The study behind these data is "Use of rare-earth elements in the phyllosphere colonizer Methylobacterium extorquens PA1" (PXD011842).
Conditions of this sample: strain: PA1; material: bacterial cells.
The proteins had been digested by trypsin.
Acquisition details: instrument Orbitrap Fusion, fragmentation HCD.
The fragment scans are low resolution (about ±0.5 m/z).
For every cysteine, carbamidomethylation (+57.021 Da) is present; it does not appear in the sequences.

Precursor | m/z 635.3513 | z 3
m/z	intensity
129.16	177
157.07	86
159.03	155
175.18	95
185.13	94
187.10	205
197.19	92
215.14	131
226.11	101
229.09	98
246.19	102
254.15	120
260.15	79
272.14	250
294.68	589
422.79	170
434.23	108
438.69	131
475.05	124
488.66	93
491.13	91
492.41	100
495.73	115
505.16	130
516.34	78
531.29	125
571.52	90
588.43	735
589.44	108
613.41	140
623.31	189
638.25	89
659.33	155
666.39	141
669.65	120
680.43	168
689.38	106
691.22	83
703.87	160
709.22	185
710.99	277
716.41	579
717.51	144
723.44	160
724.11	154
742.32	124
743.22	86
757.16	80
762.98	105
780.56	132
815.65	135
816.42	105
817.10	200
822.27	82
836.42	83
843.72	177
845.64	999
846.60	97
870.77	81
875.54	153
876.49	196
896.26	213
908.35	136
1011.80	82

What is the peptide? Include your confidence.
1. ITGPDGRPVPVVGAPSASAR (confidence 0.99)

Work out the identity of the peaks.
175.18: y1+; 246.19: y2+; 491.13: y5+; 588.43: y6+; 294.68: y6++; 659.33: y7+; 716.41: y8+; 815.65: y9+; 710.99: y15++; 817.10: y17++; 845.64: y18++; 896.26: y19++; 215.14: b2+; 272.14: b3+; 495.73: b10++; 623.31: b13++; 197.19: b2-H2O+; 254.15: b3-H2O+; 680.43: b7-NH3+; 875.54: b9-H2O+; 876.49: b9-NH3+; 187.10: a2+; 589.44: y6+ M+1; 717.51: y8+ M+1

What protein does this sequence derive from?
Metallophosphoesterase (KEC54_16550, A0AAX3WBZ2), residues 232 to 251; the same sequence is also encoded elsewhere (other genes: 2).

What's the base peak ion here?
m/z 845.64 represents y18++, namely the last 18 residues (GPDGRPVPVVGAPSASAR), charge 2+.

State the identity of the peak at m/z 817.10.
The peak at m/z 817.10 belongs to y17++, i.e. the last 17 residues (PDGRPVPVVGAPSASAR), charge 2+.

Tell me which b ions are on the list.
b2, b3, b10 and b13.